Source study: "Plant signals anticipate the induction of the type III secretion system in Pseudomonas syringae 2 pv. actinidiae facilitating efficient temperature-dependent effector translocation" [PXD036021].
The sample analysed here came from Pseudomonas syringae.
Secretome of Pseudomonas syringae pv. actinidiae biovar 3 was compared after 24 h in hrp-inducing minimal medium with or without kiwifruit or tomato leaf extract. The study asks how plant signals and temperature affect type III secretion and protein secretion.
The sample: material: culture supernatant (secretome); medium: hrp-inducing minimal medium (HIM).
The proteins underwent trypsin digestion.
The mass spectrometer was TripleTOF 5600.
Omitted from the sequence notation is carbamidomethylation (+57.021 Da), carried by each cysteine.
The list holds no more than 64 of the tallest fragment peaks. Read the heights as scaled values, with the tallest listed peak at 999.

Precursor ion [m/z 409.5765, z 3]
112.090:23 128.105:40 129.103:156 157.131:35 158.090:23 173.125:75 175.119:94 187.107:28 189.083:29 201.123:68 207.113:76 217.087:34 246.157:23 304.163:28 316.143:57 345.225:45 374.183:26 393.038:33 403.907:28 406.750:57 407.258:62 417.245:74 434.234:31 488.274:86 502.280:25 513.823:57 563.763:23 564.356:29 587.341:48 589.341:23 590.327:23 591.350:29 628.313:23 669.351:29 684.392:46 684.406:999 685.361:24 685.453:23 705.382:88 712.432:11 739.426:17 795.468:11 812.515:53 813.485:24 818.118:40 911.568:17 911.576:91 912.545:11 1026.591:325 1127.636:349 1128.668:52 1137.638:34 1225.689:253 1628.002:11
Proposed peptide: VTDVKPVALER (confidence 99%)
Mods: none
Theoretical neutral mass: 1225.7030 Da
Error: +3.8 ppm
Bonds covered: 10 of 10
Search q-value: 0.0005
Observed mass: 1225.708 Da
Order not shown by the fragments: none
Peak assignments: {"y(1)-NH3+": 158.090, "a(2)+": 173.125, "y(1)+": 175.119, "b(2)+": 201.123, "y(2)+": 304.163, "prec-NH3+++": 403.907, "y(7)++": 406.750, "y(3)+": 417.245, "y(4)+": 488.274, "y(5)+": 587.341, "y(6)+": 684.406, "b(7)+": 739.426, "y(7)-NH3+": 795.468, "y(8)+": 911.568, "y(9)+": 1026.591, "y(10)+": 1127.636}